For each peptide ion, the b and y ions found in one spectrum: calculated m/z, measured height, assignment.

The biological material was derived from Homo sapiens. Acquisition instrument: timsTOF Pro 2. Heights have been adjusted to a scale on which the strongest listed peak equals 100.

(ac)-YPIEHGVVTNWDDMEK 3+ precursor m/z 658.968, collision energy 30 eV
> 407.196 (11) (y3)
> 412.168 (53) (y6 2+)
> 469.190 (54) (y7 2+)
> 519.714 (53) (y8 2+)
> 522.223 (46) (y4)
> 576.788 (100) (b10 2+)
> 637.250 (41) (y5)
> 784.854 (61) (b13 2+)
> 823.329 (77) (y6)
> 838.409 (38) (b7)
> 850.375 (25) (b14 2+)
> 914.896 (12) (b15 2+)
> 937.372 (11) (y7)
> 937.478 (25) (b8)
> 1038.420 (25) (y8)

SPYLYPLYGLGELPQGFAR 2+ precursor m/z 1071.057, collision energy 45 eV
> 246.156 (4) (y2)
> 348.155 (33) (b3)
> 393.224 (5) (y3)
> 450.246 (11) (y4)
> 461.239 (60) (b4)
> 578.305 (6) (y5)
> 624.303 (100) (b5)
> 675.357 (34) (y6)
> 721.356 (8) (b6)
> 788.441 (9) (y7)
> 834.440 (7) (b7)
> 917.484 (10) (y8)
> 974.505 (17) (y9)
> 997.503 (19) (b8)
> 1054.524 (5) (b9)
> 1087.589 (4) (y10)
> 1144.611 (15) (y11)
> 1167.609 (6) (b10)
> 1307.674 (6) (y12)
> 1353.672 (4) (b12)
> 1420.758 (1) (y13)
> 1466.757 (5) (b13)
> 1517.811 (1) (y14)
> 1680.874 (1) (y15)

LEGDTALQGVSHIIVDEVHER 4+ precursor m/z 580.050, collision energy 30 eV
> 243.134 (41) (b2)
> 300.155 (32) (b3)
> 304.162 (48) (y2)
> 392.683 (67) (y6 2+)
> 415.182 (38) (b4)
> 441.220 (64) (y3)
> 442.217 (100) (y7 2+)
> 516.230 (58) (b5)
> 540.289 (78) (y4)
> 587.267 (58) (b6)
> 623.831 (70) (y10 2+)
> 661.341 (35) (b13 2+)
> 667.347 (16) (y11 2+)
> 669.331 (48) (y5)
> 700.351 (16) (b7)
> 745.392 (71) (y13 2+)
> 784.358 (67) (y6)
> 809.421 (68) (y14 2+)
> 865.963 (45) (y15 2+)
> 883.427 (61) (y7)
> 901.481 (78) (y16 2+)
> 996.511 (99) (y8)
> 1109.595 (42) (y9)

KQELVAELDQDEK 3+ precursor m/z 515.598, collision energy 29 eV
> 276.155 (18) (y2)
> 317.638 (35) (y5 2+)
> 374.180 (100) (y6 2+)
> 386.203 (23) (b3)
> 391.182 (22) (y3)
> 499.287 (8) (b4)
> 519.241 (8) (y4)
> 598.356 (27) (b5)
> 634.268 (41) (y5)
> 669.393 (56) (b6)
> 747.352 (19) (y6)
> 798.436 (8) (b7)

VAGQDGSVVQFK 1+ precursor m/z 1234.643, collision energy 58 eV
> 228.134 (19) (b3)
> 294.181 (90) (y2)
> 356.193 (86) (b4)
> 422.240 (71) (y3)
> 471.220 (66) (b5)
> 521.308 (83) (y4)
> 615.273 (47) (b7)
> 620.377 (66) (y5)
> 707.409 (75) (y6)
> 714.342 (85) (b8)
> 764.430 (100) (y7)
> 813.410 (64) (b9)
> 879.457 (39) (y8)
> 941.469 (76) (b10)
> 1007.516 (19) (y9)
> 1064.537 (54) (y10)
> 1088.537 (41) (b11)
> 1135.574 (54) (y11)

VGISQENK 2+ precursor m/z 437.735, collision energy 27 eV
> 261.156 (19) (y2)
> 270.181 (2) (b3)
> 357.213 (5) (b4)
> 390.198 (20) (y3)
> 485.272 (3) (b5)
> 518.257 (17) (y4)
> 605.289 (100) (y5)
> 718.373 (19) (y6)
> 728.357 (2) (b7)
> 775.394 (67) (y7)

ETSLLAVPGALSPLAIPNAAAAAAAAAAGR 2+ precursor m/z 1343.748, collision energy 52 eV
> 232.140 (59) (y2)
> 374.215 (18) (y4)
> 431.214 (38) (b4)
> 516.289 (68) (y6)
> 544.298 (79) (b5)
> 615.335 (88) (b6)
> 714.403 (100) (b7)
> 868.477 (21) (b9)
> 871.474 (39) (y11)
> 1052.599 (43) (b11)
> 1139.631 (18) (b12)
> 1153.607 (89) (y14)

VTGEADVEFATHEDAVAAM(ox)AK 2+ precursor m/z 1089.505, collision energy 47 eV
> 365.185 (75) (y3)
> 387.187 (100) (b4)
> 436.222 (52) (y4)
> 458.225 (18) (b5)
> 507.260 (80) (y5)
> 573.251 (62) (b6)
> 606.328 (45) (y6)
> 677.365 (79) (y7)
> 792.392 (45) (y8)
> 1019.468 (75) (b10)
> 1058.494 (50) (y10)

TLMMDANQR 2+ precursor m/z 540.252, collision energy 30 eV
> 215.139 (34) (b2)
> 303.178 (30) (y2)
> 346.180 (19) (b3)
> 417.220 (28) (y3)
> 488.258 (40) (y4)
> 592.247 (32) (b5)
> 603.284 (100) (y5)
> 734.325 (60) (y6)
> 865.365 (69) (y7)
> 978.450 (11) (y8)